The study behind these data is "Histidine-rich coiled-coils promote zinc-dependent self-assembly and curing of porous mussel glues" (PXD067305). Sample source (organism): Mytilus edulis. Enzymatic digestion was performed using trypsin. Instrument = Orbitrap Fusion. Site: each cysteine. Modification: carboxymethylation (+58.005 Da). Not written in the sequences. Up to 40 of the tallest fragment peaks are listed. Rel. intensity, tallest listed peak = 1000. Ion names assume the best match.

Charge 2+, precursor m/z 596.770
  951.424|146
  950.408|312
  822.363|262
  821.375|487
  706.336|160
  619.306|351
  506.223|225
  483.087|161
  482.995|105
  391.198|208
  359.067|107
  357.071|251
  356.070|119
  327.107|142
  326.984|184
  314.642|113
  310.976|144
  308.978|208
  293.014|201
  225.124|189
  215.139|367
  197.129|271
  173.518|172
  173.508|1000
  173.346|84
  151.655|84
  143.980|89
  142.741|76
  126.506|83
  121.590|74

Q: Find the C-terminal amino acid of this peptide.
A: R, that is, arginine.

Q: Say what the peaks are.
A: [(391.198, "y3"), (506.223, "y4"), (619.306, "y5"), (706.336, "y6"), (821.375, "y7"), (950.408, "y8"), (225.124, "b2-H2O"), (215.139, "a2")]

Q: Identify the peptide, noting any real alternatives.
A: ELEDSLDSER
Probability correct: 99%
Close rivals: -